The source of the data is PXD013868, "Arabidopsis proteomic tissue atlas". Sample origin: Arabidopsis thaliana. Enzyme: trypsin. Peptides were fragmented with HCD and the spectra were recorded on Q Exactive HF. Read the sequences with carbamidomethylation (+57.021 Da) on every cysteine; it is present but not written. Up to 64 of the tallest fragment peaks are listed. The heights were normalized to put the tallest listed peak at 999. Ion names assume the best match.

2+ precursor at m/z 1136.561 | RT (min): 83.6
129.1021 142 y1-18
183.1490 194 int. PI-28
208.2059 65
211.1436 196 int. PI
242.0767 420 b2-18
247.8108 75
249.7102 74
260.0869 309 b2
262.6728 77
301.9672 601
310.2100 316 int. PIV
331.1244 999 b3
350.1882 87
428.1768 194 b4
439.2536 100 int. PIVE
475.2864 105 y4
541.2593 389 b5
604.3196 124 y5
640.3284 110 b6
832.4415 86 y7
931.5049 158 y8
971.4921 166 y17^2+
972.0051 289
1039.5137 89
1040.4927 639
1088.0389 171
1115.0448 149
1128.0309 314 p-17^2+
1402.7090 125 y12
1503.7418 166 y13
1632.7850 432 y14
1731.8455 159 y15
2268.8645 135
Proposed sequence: [Carbamyl]-SEAPIVETNEEVVVEEAEKK
Estimated confidence: 90%
Mods: carbamylation on the N-terminus
Monoisotopic mass: 2271.1118 Da
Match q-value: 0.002
Protein: Cytosolic calcium-binding protein 2 (CCaP2, O65370)
Taxon: Arabidopsis thaliana
Stretches of unproven order: S1-E2, N9-V12, V14-E15, A17-K20